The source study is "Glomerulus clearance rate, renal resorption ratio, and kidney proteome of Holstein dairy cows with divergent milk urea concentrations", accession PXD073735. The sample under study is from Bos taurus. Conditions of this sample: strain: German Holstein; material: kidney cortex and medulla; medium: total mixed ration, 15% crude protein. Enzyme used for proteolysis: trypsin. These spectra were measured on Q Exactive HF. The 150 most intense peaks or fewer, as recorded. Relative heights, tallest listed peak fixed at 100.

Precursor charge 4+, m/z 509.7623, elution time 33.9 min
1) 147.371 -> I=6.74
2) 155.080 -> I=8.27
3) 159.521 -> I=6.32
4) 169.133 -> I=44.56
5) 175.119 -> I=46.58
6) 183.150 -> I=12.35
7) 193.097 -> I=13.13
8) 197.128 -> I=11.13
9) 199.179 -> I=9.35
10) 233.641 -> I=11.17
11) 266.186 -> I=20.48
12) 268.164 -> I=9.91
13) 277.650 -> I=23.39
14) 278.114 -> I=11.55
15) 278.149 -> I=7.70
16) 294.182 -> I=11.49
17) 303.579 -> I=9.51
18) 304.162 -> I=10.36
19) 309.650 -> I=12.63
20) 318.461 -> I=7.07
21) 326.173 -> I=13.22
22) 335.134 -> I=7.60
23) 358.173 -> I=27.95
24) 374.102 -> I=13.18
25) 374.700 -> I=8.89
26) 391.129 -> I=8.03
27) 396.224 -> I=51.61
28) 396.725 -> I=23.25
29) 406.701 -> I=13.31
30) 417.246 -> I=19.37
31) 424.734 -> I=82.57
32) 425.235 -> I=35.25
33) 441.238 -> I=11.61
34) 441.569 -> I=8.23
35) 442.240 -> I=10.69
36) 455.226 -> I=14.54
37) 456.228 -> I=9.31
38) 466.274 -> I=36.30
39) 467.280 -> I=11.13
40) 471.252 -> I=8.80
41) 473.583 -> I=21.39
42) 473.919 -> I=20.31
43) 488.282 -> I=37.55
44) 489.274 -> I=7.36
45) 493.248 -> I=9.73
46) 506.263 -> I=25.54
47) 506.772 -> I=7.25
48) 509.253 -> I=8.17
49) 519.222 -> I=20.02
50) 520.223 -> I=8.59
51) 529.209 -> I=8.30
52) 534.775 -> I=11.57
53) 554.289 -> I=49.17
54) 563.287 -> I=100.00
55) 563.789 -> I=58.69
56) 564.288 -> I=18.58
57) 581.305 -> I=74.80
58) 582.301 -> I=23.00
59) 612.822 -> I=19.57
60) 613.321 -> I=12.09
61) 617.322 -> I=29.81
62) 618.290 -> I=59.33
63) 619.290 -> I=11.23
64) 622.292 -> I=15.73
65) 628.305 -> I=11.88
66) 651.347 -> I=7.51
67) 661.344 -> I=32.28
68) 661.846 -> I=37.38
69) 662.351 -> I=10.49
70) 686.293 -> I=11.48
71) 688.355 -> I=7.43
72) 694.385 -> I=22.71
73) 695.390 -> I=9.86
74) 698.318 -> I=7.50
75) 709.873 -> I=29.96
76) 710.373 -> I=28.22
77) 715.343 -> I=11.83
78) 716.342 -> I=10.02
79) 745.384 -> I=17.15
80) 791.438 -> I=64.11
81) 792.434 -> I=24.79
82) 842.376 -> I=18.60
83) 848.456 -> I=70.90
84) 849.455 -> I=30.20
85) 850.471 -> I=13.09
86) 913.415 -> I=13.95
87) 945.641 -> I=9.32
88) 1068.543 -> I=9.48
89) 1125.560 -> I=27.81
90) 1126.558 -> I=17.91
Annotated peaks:
175.119 → y(1) +R
466.274 → y(3) +YK
233.641 → y(3) 2+
581.305 → y(4) +D
694.385 → y(5) +I
791.438 → y(6) +P
396.224 → y(6) 2+
848.456 → y(7) +G
424.734 → y(7) 2+
506.263 → y(8) 2+ +Y
1068.543 → y(9) +G
534.775 → y(9) 2+
1125.560 → y(10) +G
563.287 → y(10) 2+
612.822 → y(11) 2+ +V
661.344 → y(12) 2+ +P
441.238 → y(12) 3+
709.873 → y(13) 2+ +P
473.583 → y(13) 3+
471.252 → b(4)
618.290 → b(5) +M[+15.9949]
309.650 → b(5) 2+
715.343 → b(6) +P
358.173 → b(6) 2+
406.701 → b(7) 2+ +P
554.289 → y(10)-H2O 2+
651.347 → b(6)-CH4SO
698.318 → b(6)-NH3
155.080 → internal-GP
169.133 → internal-PV-CO
197.128 → internal-PV
268.164 → internal-GPI
278.114 → internal-GGY
294.182 → internal-PPV
335.134 → internal-GGYG
391.129 → internal-QDM[+15.9949]
519.222 → internal-KQDM[+15.9949]
396.725 → y(6) 2+ isotope
425.235 → y(7) 2+ isotope
441.569 → y(12) 3+ isotope
467.280 → y(3) isotope
473.919 → y(13) 3+ isotope
520.223 → internal-KQDM[+15.9949] isotope
563.789 → y(10) 2+ isotope
564.288 → y(10) 2+ 2nd isotope
613.321 → y(11) 2+ isotope
619.290 → b(5) isotope
661.846 → y(12) 2+ isotope
662.351 → y(12) 2+ 2nd isotope
695.390 → y(5) isotope
710.373 → y(13) 2+ isotope
716.342 → b(6) isotope
849.455 → y(7) isotope
1126.558 → y(10) isotope
Candidate: VKQDM[+15.9949]PPVGGYGPIDYKR
Match probability: 0.99
Modified residues: oxidation on M5
Calculated monoisotopic mass: 2035.0197 Da
Precursor mass error: +0.2 ppm
Share of listed intensity explained: 74%
Backbone bonds with an ion: 13 of 17
Observed mass: 2035.020 Da
Residues whose order the peaks leave open: V1-D4, Y16-K17
Further peaks fit a co-eluting peptide: VGGHAAEYGAEALER, charge 3, m/z 510.58; its peaks: y(2) 304.162, y(3) 417.246, y(4) 488.282, b(6) 493.248, y(5) 617.322, b(7) 622.292, y(6) 688.355, y(7) 745.384, b(9) 842.376, b(10) 913.415